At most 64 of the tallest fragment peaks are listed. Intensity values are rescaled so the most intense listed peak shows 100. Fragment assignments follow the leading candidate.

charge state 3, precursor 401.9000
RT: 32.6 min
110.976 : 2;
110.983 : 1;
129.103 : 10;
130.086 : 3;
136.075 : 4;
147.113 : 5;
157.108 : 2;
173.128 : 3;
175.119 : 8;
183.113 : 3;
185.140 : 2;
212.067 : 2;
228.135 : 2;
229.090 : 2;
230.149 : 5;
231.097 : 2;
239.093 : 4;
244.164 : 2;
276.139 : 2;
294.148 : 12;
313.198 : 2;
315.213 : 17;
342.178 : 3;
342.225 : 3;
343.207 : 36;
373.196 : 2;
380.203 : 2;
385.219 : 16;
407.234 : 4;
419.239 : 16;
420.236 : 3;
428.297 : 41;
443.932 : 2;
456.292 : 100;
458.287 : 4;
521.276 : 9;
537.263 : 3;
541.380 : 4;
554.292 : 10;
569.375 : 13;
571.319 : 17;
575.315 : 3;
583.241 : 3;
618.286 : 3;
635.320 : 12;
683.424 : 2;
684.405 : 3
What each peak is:
- y1-H2O, 129.103
- y1-NH3, 130.086
- y1, 147.113
- int. IN, 228.135
- y2-CH4SO, 230.149
- y2-H2O, 276.139
- y2, 294.148
- a3, 315.213
- int. INN, 342.178
- b3, 343.207
- y3, 407.234
- a4, 428.297
- b4, 456.292
- y4, 521.276
- a5, 541.380
- b5, 569.375
- y5-CH4SO, 571.319
- y5-NH3, 618.286
- y5, 635.320
- b6, 683.424
- y6-CH4SO, 684.405
Candidates:
1. RSVLINNLM[+15.9949]K (prob. 0.99)
Chemical formula: C51H94N16O15S
Precursor mass error: -2.0 ppm
Share of listed intensity explained: 74%
Bonds covered: 7 of 9
Organism: Homo sapiens
Neutral mass: 1202.678 Da

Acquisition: This one is from Homo sapiens. Digestion of the proteins employed trypsin. Peptide fragmentation: HCD.